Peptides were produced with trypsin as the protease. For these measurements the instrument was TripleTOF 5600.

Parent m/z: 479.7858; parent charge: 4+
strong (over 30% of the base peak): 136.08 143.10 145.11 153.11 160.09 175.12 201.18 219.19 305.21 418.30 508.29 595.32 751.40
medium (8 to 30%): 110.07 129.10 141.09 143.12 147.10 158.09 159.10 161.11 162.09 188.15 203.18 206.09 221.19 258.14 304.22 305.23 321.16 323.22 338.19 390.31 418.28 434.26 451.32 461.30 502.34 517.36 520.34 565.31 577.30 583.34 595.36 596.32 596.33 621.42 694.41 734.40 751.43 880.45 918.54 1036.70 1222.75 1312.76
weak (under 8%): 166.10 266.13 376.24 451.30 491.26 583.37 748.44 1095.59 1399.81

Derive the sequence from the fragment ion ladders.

Precursor m/z 479.7858 at 4+ works out to 1915.114 Da neutral mass.

y ladder from the C-terminus, baseline water + proton = 19.018:
y1 175.12: +156.10 = R
y2 338.19: +163.07 = Y
y4 508.29: +170.10 = tentatively A + V, or G + L/I, order unknown
y5 595.32: +87.03 = S
y7 751.40: +156.08 = tentatively G + V, order unknown
y8 880.45: +129.05 = E
y9 1312.76: +432.31 = K(+304.21)
y10 1399.81: +87.05 = S
Taking the last y ion from MH+ leaves 516.31 = a gap of unknown composition

b ladder, starting at 1.007 for a proton, read from the N-terminus:
b1 418.30: +417.29 = L/I with the terminal +304.21
b2 517.36: +99.06 = V
b4 1036.70: +519.34 = tentatively K(+304.21) + S, order unknown
b6 1222.75: +186.05 = tentatively A + D, or E + G, order unknown

b 1222.75 plus y 751.40 differs from the neutral mass plus two protons by 57.02 = G
b 1222.75 plus y 595.32 differs from the neutral mass plus two protons by 99.06 = V

The steps fix (itraq8)-LVSK(itraq8)EGVS(170.10 Da)YR, where a mass stands for residues that they leave open. Each L may be isoleucine.

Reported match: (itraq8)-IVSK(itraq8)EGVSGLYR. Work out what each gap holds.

The gap of 170.10 is GL, calculated 170.106.
Total: 1915.135 Da calculated, 1915.114 Da from the precursor.

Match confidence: 90%
Fragment assignments: imm Y at 136.08 | y1-NH3 at 158.09 | y1 at 175.12 | internal-SGL at 258.14 | y2-NH3 at 321.16 | y2 at 338.19 | a1 at 390.31 | b1 at 418.30 | y4-NH3 at 491.26 | y4 at 508.29 | b2 at 517.36 | y5-H2O at 577.30 | b5++ at 583.37 | y5 at 595.32 | y7 at 751.40 | y8 at 880.45 | b4 at 1036.70 | b6 at 1222.75 | y9 at 1312.76 | y10 at 1399.81